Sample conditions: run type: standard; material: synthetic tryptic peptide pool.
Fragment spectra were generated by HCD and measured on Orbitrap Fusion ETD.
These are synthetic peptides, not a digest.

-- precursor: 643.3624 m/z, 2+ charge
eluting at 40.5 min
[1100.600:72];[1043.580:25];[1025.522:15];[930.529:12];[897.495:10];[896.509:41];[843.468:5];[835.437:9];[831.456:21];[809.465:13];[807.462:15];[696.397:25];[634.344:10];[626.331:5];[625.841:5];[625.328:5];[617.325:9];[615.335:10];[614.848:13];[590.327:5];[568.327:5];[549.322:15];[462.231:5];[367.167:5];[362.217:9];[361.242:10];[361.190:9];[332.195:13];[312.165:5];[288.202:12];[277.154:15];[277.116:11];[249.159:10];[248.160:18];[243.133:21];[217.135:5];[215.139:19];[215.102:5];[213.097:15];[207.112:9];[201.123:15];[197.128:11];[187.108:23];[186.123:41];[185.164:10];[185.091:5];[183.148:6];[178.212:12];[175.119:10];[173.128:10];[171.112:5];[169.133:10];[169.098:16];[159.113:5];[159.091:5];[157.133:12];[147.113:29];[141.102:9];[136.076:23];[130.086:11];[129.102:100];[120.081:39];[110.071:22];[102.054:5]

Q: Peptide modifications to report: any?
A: The answer is no.

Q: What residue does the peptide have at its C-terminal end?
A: K, lysine.

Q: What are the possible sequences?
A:
  GKGFSIFSTLTK, confident

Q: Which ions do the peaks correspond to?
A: 120.081 -> immonium F, 129.102 -> y_1-H2O, 130.086 -> y_1-NH3, 147.113 -> y_1, 169.098 -> b_2-NH3, 186.123 -> b_2, 248.160 -> y_2, 361.242 -> y_3, 549.322 -> y_5, 590.327 -> b_6, 614.848 -> y_11 2+, 634.344 -> precursor-H2O 2+, 696.397 -> y_6, 809.465 -> y_7, 896.509 -> y_8, 1043.580 -> y_9, 1100.600 -> y_10

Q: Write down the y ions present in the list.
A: y1, y2, y3, y5, y6, y7, y8, y9, y10 and y11.

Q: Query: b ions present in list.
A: b2 and b6.